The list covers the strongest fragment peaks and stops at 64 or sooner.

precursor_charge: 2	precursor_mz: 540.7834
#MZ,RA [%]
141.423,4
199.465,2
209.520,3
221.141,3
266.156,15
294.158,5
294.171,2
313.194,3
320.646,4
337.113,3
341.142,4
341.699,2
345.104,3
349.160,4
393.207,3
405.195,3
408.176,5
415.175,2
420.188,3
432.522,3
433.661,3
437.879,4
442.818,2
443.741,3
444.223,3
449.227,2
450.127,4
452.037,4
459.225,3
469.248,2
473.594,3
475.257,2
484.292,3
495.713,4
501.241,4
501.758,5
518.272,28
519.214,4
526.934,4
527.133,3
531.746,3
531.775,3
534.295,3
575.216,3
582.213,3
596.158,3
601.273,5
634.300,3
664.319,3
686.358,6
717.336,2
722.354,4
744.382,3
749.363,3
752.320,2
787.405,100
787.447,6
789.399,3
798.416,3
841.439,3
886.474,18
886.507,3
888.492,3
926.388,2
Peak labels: 686.36: y6, 787.41: y7 +T, 886.47: y8 +V, 443.74: y8 2+, 294.16: b2 +H(cam)V, 722.35: b6, 469.25: y4-H2O, 531.78: prec-H2O 2+
Best hit: H(cam)VTAQQPSR 50%; alternatively (cam)-HVTAQQPSR 30%; alternatively another sequence or form 20%
The peaks do not settle the modification site.
Measured neutral mass: 1079.552 Da

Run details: Sample species: Homo sapiens. Recorded for this sample: strain: FreeStyle 293-F; material: cells; treatment: biotinylated GCGR antagonist; dose: 1 µM; time: 10 min. Enzyme used for proteolysis: trypsin.